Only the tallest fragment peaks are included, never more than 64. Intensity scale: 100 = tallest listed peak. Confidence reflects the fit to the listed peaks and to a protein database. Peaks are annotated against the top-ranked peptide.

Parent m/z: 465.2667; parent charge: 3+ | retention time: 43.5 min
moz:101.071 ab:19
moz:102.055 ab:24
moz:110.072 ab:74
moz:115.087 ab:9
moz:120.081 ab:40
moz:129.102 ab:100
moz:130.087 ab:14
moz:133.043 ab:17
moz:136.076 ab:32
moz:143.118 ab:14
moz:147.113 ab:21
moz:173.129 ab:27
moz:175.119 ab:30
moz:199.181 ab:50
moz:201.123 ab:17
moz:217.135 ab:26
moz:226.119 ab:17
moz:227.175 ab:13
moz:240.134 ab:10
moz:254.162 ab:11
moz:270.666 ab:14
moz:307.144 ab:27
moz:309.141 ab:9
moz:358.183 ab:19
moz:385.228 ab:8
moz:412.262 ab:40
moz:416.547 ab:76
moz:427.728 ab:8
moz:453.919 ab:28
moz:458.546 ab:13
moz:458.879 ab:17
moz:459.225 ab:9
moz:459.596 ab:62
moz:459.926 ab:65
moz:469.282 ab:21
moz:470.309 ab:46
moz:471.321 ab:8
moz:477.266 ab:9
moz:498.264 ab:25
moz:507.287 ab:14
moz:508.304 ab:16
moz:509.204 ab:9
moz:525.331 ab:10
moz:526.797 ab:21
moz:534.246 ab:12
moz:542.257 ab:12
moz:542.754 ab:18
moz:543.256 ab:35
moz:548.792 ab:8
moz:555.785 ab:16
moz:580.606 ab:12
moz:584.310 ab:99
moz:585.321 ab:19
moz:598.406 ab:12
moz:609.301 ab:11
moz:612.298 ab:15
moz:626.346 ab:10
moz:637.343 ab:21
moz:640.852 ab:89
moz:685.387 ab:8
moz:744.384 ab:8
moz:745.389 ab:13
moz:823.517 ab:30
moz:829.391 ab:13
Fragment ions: 584.310 y10++, 640.852 y11++, 199.181 a2, 470.309 y4, 412.262 y7++, 823.517 y7, 175.119 y1, 526.797 y9++, 469.282 y8++, 101.071 imm(Q), 227.175 b2, 598.406 y5
Peptide candidates: {"ILDDNPQKPVVR": 0.99}
Calculated mass: 1392.7725 Da
Precursor error: +4.1 ppm
Share of listed intensity explained: 29%
Cleavages seen: 8 of 11
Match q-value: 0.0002
Observed mass: 1392.778 Da
Order not shown by the fragments: P6-Q7, P9-V11

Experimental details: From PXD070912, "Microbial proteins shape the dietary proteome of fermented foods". Experimental condition: material: tempeh; extract: SDS lysate, S-Trap tryptic peptides. Proteins were proteolysed with trypsin. Instrument used: Orbitrap Exploris 480. Fragmentation used: HCD.